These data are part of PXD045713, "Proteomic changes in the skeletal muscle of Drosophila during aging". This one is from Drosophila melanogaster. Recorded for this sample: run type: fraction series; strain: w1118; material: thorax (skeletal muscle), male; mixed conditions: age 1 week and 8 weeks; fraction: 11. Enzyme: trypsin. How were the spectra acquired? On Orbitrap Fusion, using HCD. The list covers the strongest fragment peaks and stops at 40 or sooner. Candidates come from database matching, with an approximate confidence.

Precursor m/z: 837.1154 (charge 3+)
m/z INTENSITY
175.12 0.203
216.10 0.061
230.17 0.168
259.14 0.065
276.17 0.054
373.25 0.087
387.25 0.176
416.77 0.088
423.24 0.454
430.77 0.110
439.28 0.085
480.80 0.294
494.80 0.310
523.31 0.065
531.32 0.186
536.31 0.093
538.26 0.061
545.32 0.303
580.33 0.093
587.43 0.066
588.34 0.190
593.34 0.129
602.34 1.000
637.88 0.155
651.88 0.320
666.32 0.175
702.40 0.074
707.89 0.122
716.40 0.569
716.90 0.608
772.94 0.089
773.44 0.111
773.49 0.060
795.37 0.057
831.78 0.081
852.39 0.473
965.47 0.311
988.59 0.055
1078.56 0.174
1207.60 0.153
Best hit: (+229.16)-K(+229.16)GESQTNVEIIGEQDFTR (99%)
Modified residues: a TMT 6/10/11-plex tag on the N-terminus and a TMT 6/10/11-plex tag on K1
Precursor error: +0.7 ppm
Intensity explained: 82%
Bonds covered: 16 of 17
Protein's organism: Drosophila melanogaster
Order not fixed by the main ion series: G2-E3
Peak annotations: 175.12 y1, 276.17 y2, 423.24 y3, 538.26 y4, 666.32 y5, 795.37 y6, 852.39 y7, 965.47 y8, 1078.56 y9, 1207.60 y10, 587.43 b1, 773.49 b3, 387.25 b3^2, 430.77 b4^2, 988.59 b5, 494.80 b5^2, 545.32 b6^2, 602.34 b7^2, 651.88 b8^2, 716.40 b9^2, 772.94 b10^2, 259.14 y2-NH3, 536.31 b6-H2O^2, 593.34 b7-H2O^2, 707.89 b9-NH3^2, 216.10 int. SQ, 230.17 tag ion, 716.90 b9^2+i, 773.44 b10^2+i